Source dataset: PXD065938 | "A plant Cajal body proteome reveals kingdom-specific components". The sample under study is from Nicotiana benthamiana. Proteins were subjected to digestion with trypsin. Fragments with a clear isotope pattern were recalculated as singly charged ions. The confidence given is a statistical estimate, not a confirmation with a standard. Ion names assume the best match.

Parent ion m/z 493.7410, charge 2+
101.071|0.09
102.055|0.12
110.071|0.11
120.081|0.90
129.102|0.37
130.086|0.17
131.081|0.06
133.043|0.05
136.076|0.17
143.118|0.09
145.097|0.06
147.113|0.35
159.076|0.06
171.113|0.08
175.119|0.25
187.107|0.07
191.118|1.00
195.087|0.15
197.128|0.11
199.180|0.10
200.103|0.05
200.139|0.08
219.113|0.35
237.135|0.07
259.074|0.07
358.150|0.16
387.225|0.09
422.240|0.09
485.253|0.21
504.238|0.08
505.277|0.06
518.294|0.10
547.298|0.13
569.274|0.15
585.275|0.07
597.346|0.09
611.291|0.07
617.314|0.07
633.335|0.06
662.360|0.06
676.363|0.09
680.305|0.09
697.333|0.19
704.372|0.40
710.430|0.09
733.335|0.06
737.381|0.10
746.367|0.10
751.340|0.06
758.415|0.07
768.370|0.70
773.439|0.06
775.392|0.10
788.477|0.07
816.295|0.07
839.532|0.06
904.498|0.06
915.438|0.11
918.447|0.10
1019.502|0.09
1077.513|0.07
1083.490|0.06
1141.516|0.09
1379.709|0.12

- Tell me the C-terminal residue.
  The residue is lysine (K).

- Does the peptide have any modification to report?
  Yes, modified as follows: oxidation on M5.

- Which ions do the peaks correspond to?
  y1 = 147.113, y3 = 422.240, y4 = 569.274, y5 = 697.333, y6 = 768.370, y7 = 915.438, b2 = 219.113, y1-H2O = 129.102, y1-NH3 = 130.086, y4-CH4SO = 505.277, y5-CH4SO = 633.335, y5-NH3 = 680.305, y6-CH4SO = 704.372, y6-NH3 = 751.340, a2 = 191.118, int(AQ) = 200.103, imm(Q) = 101.071, imm(F) = 120.081

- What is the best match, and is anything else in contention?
  AFAQM[+15.9949]FQK
Match confidence: near certain

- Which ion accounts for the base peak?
  The ion a2 gives the peak at m/z 191.118; it corresponds to the first 2 residues (AF), charge 1+, minus CO.

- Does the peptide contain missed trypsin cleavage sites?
  No, none.

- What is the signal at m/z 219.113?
  The ion at m/z 219.113 is b2, corresponding to the first 2 residues (AF), charge 1+.